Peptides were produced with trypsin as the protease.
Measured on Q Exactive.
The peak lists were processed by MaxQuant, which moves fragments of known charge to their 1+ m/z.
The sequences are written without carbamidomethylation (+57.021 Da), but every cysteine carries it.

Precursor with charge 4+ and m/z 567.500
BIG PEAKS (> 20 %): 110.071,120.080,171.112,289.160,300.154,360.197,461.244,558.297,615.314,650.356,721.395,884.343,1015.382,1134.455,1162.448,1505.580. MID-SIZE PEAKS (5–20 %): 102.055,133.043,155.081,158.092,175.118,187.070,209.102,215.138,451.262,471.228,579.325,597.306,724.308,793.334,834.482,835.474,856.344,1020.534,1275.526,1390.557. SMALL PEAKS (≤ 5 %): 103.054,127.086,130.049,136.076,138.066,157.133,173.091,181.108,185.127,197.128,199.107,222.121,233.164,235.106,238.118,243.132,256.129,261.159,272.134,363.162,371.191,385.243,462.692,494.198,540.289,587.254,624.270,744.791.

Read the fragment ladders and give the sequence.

The precursor has m/z 567.500 and charge 4+, which gives a neutral mass of 2265.971 Da.

y-ion ladder, read starting at the C-terminus, from H2O plus a proton (19.018):
y1 175.118: +156.100 = R
y(n) 289.160: +114.042 = a mass that would fit N, or G + G
y(n) 360.197: +71.037 = A
y(n) 461.244: +101.047 = T
y(n) 558.297: +97.053 = P
y(n) 615.314: +57.017 = G
Gap between the last y ion and the whole peptide (MH+): 1651.66 = a gap of unknown composition

b ladder, read from the N-terminal end, beginning with a proton (1.007):
b2 209.102: +208.095 = possibly A + H (order not shown)
b(n) 587.254: +378.152 = a gap of unknown composition
b(n) 724.308: +137.054 = H
b(n) 884.343: +160.035 = C(+57.02)
b(n) 1015.382: +131.039 = M
b(n) 1162.448: +147.066 = F
b(n) 1275.526: +113.078 = L/I
b(n) 1390.557: +115.031 = D
b(n) 1505.580: +115.023 = D

The complement of y 615.314 lies 147.09 from b 1505.580: F

These steps get as far as <208.095><378.152>HCMFLDDFGPTA<114.042>R, leaving the gaps open. I and L are not distinguished.

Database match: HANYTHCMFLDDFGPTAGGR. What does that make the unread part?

208.095 Da is HA, whose residues add up to 208.096.
378.152 Da is NYT, whose residues add up to 378.154.
114.042 Da is GG, whose residues add up to 114.043.
Calculated mass 2265.968 Da; observed 2265.971 Da.

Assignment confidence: secure, 99%
Peak labels: 175.12 -> y1, 289.16 -> y3, 360.20 -> y4, 461.24 -> y5, 558.30 -> y6, 615.31 -> y7, 209.10 -> b2, 587.25 -> b5, 724.31 -> b6, 884.34 -> b7, 1015.38 -> b8, 1162.45 -> b9, 1275.53 -> b10, 1390.56 -> b11, 1505.58 -> b12, 158.09 -> y1-17, 272.13 -> y3-17, 222.12 -> y5-18^2, 540.29 -> y6-18, 597.31 -> y7-18, 181.11 -> a2, 856.34 -> a7, 1134.46 -> a9, 127.09 -> GP-28 internal, 155.08 -> GP internal, 171.11 -> PT-28 internal, 173.09 -> TA internal, 199.11 -> PT internal, 233.16 -> FL-28 internal, 238.12 -> GPT-18 internal, 256.13 -> GPT internal, 261.16 -> FL internal, 110.07 -> H immonium, 120.08 -> F immonium, 133.04 -> C(cam) immonium, 136.08 -> Y immonium